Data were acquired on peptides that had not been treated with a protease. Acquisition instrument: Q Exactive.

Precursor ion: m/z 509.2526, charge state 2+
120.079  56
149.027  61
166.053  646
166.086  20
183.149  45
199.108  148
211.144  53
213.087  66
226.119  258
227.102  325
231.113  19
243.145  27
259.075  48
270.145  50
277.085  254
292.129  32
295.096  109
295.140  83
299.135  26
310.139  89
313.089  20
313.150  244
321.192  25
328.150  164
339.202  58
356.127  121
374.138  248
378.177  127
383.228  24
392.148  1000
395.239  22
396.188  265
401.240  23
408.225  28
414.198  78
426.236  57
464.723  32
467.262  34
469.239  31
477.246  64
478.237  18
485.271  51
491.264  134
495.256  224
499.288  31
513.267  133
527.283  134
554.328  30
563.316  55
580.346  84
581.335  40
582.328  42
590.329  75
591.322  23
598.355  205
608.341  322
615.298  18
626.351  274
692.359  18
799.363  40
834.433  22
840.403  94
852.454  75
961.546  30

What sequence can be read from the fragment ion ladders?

The neutral mass is 1016.491 Da for the 2+ precursor at m/z 509.2526.

y ions: C-terminus first, starting mass water plus a proton (19.018):
y1 166.053: +147.035 = M(+15.99)
y2 295.096: +129.043 = E
y3 392.148: +97.052 = P
What is left from the last y ion to MH+: 625.35 = a gap, left open

In the b series, reading runs from the N-terminus and begins at a proton (1.007):
b2 211.144: +210.137 = perhaps L/I + P (order unknown)
b3 339.202: +128.058 = Q
b4 426.236: +87.034 = S
b5 527.283: +101.047 = T
b6 626.351: +99.068 = V
b8 852.454: +226.103 = perhaps E + P (order unknown)
From the last b ion up to MH+ less water: 147.03 = M(+15.99)

Putting the steps together: [210.137 Da]QSTVPEM(+15.99). This is not a full sequence.

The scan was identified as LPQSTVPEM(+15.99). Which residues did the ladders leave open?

Gap 210.137 -> LP (210.137)
Total: 1016.485 Da calculated, 1016.491 Da from the precursor.

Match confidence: 99%
Peak identities: 392.148 is y3+, 166.053 is y1+, 227.102 is internal PE, 608.341 is b6-H2O+, 626.351 is b6+, 226.119 is internal PQ, 277.085 is y2-H2O+, 374.138 is y3-H2O+, 313.150 is internal PQS, 598.355 is a6+, 328.150 is y3-CH4SO+, 199.108 is internal PE-CO, 527.283 is b5+, 513.267 is internal PQSTV, 295.096 is y2+, 295.140 is internal PQS-H2O, 414.198 is internal PQST, 852.454 is b8+, 339.202 is b3+, 426.236 is b4+, 211.144 is b2+, 183.149 is a2+, 499.288 is a5+, 408.225 is b4-H2O+, 321.192 is b3-H2O+, 834.433 is b8-H2O+, 615.298 is y6-CH4SO+